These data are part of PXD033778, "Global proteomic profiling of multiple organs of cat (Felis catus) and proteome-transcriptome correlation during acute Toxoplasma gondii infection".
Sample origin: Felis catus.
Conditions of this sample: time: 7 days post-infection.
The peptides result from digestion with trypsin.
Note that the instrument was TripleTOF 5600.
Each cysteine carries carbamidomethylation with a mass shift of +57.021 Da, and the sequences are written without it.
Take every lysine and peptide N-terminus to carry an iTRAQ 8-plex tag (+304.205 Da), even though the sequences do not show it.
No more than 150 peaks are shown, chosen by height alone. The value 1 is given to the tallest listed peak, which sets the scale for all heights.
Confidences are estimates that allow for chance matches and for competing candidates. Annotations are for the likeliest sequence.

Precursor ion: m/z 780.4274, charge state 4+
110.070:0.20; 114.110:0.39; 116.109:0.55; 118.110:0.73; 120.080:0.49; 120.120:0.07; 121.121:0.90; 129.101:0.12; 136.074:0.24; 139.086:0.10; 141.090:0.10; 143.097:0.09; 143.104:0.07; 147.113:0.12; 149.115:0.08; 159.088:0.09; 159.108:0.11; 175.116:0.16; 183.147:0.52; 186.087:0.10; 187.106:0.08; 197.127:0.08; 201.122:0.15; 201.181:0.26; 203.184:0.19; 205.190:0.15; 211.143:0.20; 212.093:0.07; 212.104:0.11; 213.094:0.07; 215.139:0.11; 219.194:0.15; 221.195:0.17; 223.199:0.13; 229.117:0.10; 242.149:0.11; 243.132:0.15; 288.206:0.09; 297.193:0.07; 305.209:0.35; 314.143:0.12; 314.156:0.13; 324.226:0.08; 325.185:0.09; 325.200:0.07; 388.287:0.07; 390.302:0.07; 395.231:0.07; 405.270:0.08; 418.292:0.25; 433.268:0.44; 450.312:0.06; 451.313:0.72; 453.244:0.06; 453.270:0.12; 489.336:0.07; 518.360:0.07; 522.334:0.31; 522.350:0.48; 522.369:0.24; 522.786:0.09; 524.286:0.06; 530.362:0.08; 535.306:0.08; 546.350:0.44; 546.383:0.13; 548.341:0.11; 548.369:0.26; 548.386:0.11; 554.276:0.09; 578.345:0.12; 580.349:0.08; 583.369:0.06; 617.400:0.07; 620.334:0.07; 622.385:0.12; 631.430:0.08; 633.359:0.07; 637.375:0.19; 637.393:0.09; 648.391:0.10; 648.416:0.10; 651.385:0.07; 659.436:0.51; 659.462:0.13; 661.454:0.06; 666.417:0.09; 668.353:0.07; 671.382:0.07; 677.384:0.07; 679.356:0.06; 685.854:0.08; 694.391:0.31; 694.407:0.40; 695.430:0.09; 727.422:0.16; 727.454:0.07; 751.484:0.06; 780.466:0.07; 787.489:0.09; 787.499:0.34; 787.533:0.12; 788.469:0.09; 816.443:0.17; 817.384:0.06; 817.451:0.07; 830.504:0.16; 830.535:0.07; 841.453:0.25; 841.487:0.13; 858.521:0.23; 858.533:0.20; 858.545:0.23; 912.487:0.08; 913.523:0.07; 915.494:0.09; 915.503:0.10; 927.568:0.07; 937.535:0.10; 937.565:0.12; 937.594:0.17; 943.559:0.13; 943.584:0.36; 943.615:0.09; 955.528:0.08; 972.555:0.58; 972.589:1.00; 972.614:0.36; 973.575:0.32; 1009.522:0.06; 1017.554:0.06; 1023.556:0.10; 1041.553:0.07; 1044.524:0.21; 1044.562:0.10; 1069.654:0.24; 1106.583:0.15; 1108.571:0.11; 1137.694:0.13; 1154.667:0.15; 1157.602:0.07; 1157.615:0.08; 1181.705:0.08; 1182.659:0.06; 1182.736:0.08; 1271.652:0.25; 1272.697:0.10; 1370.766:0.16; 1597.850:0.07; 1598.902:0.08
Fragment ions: 121.121 -> reporter ion, 118.110 -> reporter ion, 451.313 -> y1, 972.555 -> y14-H2O²⁺, 116.109 -> reporter ion, 114.110 -> reporter ion, 1271.652 -> b8, 110.070 -> imm(H), 816.443 -> b4, 1370.766 -> b9, 727.422 -> y3, 937.565 -> y5, 915.503 -> b5, 1044.562 -> b6, 522.786 -> b6²⁺, 1157.615 -> b7, 120.120 -> reporter ion, 651.385 -> a3, 817.451 -> b4 iso1
Best hit: TLCHVEINVIDINDQIPIFEK (prob. 90%)
Chemical formula: C126[13C]14H228N34[15N]2O41S; Explained intensity: 22%; Bonds covered: 9 of 20; Protein's organism: Felis catus; Neutral mass: 3117.680 Da